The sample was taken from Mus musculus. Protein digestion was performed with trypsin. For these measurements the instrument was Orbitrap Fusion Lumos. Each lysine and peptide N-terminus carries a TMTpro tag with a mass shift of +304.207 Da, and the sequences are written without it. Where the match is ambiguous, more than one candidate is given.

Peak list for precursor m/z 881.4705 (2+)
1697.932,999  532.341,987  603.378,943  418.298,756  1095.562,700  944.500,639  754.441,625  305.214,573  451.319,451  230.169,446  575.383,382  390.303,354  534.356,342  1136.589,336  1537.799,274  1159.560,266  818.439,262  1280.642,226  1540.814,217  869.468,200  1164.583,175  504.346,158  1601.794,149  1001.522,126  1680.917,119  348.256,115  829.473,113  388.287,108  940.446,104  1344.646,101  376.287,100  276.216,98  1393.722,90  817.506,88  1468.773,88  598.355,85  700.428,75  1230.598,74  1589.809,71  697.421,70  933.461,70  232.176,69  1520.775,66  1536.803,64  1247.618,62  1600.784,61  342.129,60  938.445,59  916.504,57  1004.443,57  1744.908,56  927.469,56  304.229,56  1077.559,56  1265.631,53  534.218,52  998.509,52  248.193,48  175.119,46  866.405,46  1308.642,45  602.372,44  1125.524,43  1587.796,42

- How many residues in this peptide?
  Peptide length = 10 residues.

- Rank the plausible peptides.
  LNAPEN[Deamidated]GYM[Oxidation]K, very high

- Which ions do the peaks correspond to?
  451.319 [y1], 598.355 [y2], 818.439 [y4], 933.461 [y5], 1159.560 [y7], 1230.598 [y8], 1344.646 [y9], 418.298 [b1], 532.341 [b2], 603.378 [b3], 700.428 [b4], 829.473 [b5], 944.500 [b6], 1001.522 [b7], 1164.583 [b8], 534.356 [y2-CH4SO], 697.421 [y3-CH4SO], 754.441 [y4-CH4SO], 869.468 [y5-CH4SO], 998.509 [y6-CH4SO], 1095.562 [y7-CH4SO], 1280.642 [y9-CH4SO], 927.469 [b6-NH3], 1247.618 [b9-CH4SO], 390.303 [a1], 504.346 [a2], 575.383 [a3], 916.504 [a6], 1136.589 [a8], 342.129 [internal PEN[Deamidated]], 305.214 [intact tag]

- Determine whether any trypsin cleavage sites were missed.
  Zero missed sites.

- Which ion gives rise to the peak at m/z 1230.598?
  m/z 1230.598 = y8; the last 8 residues (APENGYMK), charge 1+.

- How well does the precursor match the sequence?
  Using the theoretical m/z of 881.4705, one obtains an error of 0.0 ppm.

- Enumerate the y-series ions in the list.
  y1, y2, y4, y5, y7, y8 and y9.